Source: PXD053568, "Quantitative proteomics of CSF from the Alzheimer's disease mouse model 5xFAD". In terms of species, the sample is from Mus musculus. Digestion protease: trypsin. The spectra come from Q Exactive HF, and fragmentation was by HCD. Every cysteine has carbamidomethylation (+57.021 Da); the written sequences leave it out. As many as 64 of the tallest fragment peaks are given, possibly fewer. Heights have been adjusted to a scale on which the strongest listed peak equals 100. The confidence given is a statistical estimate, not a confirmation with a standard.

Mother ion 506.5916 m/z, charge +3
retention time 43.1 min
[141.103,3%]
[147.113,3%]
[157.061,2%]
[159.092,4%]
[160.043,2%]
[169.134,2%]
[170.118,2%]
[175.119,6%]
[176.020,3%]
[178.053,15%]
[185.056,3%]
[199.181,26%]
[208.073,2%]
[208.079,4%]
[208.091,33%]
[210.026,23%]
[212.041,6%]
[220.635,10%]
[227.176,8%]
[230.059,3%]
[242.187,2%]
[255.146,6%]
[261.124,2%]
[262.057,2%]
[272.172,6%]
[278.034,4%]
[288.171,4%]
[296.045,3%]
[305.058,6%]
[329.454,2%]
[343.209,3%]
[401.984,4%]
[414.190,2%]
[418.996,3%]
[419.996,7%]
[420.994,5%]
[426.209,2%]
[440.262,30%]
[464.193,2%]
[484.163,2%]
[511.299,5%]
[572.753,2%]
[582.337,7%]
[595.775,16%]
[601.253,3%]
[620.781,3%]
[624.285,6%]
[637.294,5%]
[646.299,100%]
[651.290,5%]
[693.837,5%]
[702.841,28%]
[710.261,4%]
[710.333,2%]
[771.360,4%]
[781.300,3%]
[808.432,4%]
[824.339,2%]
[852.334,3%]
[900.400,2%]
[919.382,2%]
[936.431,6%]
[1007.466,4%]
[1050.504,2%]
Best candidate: ILTGSSEPEAAPAPR, carrying a sodium ion in place of a proton (+21.982 Da) at an undetermined site 90%
Matched peaks: 175.119 is y1, 199.181 is a2, 220.635 is y4^2, 227.176 is b2, 255.146 is y2-NH3, 272.172 is y2, 343.209 is y3, 440.262 is y4, 511.299 is y5, 582.337 is y6, 595.775 is y12^2, 637.294 is y13-H2O^2, 646.299 is y13^2, 693.837 is y14-H2O^2, 702.841 is y14^2, 710.333 is b7, 808.432 is y8, 936.431 is b9, 1007.466 is b10